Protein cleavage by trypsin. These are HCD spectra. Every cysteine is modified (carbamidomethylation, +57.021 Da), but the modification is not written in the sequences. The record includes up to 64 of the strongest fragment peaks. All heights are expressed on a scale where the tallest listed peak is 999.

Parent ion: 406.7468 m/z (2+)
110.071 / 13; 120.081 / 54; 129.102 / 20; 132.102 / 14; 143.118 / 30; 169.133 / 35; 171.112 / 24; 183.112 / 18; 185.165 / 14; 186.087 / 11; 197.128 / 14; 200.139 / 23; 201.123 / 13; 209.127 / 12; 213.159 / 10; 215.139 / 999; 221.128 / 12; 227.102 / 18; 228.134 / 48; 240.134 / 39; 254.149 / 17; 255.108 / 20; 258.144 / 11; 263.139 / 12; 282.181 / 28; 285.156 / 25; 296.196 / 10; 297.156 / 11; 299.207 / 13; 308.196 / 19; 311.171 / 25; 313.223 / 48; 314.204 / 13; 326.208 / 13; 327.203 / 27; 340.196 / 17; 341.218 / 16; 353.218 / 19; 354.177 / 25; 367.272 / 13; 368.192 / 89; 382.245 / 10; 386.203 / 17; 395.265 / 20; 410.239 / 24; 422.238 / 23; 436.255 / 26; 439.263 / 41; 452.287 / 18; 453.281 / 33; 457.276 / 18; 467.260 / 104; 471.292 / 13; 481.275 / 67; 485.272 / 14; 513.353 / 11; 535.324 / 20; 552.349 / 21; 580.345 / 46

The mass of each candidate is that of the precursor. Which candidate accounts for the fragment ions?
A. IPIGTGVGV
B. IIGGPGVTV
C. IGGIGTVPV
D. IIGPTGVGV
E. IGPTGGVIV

C, IGGIGTVPV. A count of matched b and y ions gives 0 for A, 1 for B, 5 for C, 0 for D and 1 for E.

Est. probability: 0.98
Matched peaks: {"143.118": "a2", "171.112": "b2", "183.112": "int(TV-H2O)", "197.128": "y2-H2O", "200.139": "a3", "201.123": "int(TV)", "215.139": "y2", "228.134": "b3", "240.134": "int(GTV-H2O)", "258.144": "int(GTV)", "285.156": "int(GGIG)", "296.196": "y3-H2O", "313.223": "a4", "314.204": "y3", "341.218": "b4", "481.275": "b6-H2O", "580.345": "b7-H2O"}